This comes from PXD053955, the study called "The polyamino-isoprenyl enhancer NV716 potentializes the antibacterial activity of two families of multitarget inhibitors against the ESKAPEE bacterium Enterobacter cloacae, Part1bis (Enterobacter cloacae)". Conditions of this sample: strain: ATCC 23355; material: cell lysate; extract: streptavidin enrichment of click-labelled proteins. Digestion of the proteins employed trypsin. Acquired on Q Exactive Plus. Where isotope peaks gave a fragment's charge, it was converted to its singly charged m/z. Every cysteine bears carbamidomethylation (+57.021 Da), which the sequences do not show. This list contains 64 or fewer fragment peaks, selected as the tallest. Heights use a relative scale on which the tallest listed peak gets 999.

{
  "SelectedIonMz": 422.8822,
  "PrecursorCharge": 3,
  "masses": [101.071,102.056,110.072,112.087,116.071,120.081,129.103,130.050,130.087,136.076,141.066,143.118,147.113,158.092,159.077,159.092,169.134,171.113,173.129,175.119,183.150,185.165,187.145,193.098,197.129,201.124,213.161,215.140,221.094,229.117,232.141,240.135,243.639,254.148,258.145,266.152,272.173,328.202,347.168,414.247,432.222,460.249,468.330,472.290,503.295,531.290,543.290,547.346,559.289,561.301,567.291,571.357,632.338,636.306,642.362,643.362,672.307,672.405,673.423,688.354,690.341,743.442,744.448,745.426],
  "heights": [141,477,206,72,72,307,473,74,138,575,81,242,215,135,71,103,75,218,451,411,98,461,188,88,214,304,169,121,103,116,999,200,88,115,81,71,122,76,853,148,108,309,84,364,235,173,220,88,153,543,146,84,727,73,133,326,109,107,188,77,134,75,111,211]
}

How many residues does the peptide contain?
It contains 11 residues.

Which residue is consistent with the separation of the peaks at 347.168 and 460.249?
Measured gap 113.081 versus residue mass 113.084: a match to leucine or isoleucine (L/I).

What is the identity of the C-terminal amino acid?
That is arginine (R).

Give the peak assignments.
232.141 [y2], 347.168 [y3], 136.076 [imm Y], 561.301 [y5], 102.056 [a1], 175.119 [y1], 460.249 [y4], 543.290 [y5-H2O], 240.135 [b2-H2O], 559.289 [b5-H2O], 158.092 [y1-NH3], 690.341 [y6], 258.145 [b2], 112.087 [imm R-NH3]

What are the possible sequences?
EKGYVETLDGR
Certainty: 0.99